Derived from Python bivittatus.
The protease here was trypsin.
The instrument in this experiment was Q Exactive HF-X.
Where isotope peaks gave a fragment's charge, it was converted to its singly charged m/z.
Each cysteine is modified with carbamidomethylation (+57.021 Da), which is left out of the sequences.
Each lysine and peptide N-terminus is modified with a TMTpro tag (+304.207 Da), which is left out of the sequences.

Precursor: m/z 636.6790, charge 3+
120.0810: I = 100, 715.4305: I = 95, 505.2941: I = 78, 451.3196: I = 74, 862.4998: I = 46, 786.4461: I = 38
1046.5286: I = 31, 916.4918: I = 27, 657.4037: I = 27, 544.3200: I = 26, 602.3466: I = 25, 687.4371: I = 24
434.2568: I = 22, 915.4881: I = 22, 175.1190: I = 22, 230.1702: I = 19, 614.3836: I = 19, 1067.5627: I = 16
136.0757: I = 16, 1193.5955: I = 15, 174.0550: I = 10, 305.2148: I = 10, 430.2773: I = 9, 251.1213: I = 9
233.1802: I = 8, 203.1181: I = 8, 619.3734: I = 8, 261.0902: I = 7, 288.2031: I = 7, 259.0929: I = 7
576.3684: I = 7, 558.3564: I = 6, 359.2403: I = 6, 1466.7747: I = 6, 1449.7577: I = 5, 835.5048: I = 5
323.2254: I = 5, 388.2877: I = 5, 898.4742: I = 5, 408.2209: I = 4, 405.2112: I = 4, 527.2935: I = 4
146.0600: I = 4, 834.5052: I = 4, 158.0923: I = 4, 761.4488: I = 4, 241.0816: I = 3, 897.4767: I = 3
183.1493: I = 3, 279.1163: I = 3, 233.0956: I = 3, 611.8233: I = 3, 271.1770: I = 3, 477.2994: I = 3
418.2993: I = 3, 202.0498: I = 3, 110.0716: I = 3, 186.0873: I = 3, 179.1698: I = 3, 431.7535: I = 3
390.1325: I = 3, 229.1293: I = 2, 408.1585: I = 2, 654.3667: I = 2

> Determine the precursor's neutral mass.
1907.015 Da, calculated as (m/z − 1.00728) × 3.

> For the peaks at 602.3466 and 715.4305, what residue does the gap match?
The separation is 113.0839, consistent with leucine or isoleucine (L/I) at residue mass 113.0841.

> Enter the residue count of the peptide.
14 amino acid residues.

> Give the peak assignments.
120.0810 [imm(F)]; 715.4305 [b4]; 505.2941 [b2]; 862.4998 [b5]; 786.4461 [y7]; 1046.5286 [y9]; 657.4037 [y6]; 544.3200 [y5]; 602.3466 [b3]; 687.4371 [a4]; 434.2568 [b1]; 915.4881 [y8]; 175.1190 [y1]; 1193.5955 [y10]; 305.2148 [whole tag]; 430.2773 [y4]; 251.1213 [int(FM-CO)]; 261.0902 [int(ME)]; 288.2031 [y2]; 259.0929 [int(EE)]; 359.2403 [y3]; 527.2935 [y5-NH3]; 834.5052 [a5]; 158.0923 [y1-NH3]; 241.0816 [int(EE-H2O)]; 897.4767 [y8-H2O]; 279.1163 [int(FM)]; 233.0956 [int(ME-CO)]; 271.1770 [y2-NH3]; 477.2994 [a2]; 186.0873 [int(NA)]; 390.1325 [int(MEE)]; 408.1585 [int(FME)]

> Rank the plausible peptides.
EAPIFMEELNAALR
Conf.: 0.99